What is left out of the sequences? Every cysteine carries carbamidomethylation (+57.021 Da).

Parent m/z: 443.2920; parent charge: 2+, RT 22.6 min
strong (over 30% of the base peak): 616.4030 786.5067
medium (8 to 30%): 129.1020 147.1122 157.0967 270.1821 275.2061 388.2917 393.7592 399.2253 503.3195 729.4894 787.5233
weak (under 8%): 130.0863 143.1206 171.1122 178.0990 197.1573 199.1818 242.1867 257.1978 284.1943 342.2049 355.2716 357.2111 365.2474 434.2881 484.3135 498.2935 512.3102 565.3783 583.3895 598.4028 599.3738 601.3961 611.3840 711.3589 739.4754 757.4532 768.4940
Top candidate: VGLLDIKK
Posterior probability: 99%
Could also be: nothing close
Modifications: none; Monoisotopic mass: 884.5695 Da; Error: -0.1 ppm; Organism: Cicer arietinum
Peak annotations: 786.5067 y7+ | 616.4030 y5+ | 503.3195 y4+ | 729.4894 y6+ | 129.1020 a2+ | 393.7592 y7++ | 275.2061 y2+ | 399.2253 int GLLD | 147.1122 y1+ | 157.0967 b2+ | 388.2917 y3+ | 270.1821 b3+ | 242.1867 a3+ | 342.2049 int LLD | 365.2474 y6++ | 498.2935 b5+ | 130.0863 y1-NH3+ | 257.1978 y2-H2O+ | 357.2111 int DIK | 171.1122 int GL | 434.2881 parent-H2O++ | 768.4940 y7-H2O+ | 599.3738 y5-NH3+ | 611.3840 b6+ | 739.4754 b7+

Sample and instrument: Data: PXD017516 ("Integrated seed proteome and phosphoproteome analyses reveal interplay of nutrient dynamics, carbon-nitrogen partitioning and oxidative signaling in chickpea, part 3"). The sample was obtained from Cicer arietinum. Phosphoproteome study of chickpea seeds across three sequential developmental phases (nutrient synthesis, accumulation and utilization), spanning the photoheterotrophic developing seed to mature and germinating seeds. TiO2-enriched phosphopeptides from each phase were analysed in triplicate. Conditions of this sample: material: seed; extract: TiO2 phosphopeptide enrichment. Digestion protease: trypsin. Acquisition was done on TripleTOF 6600.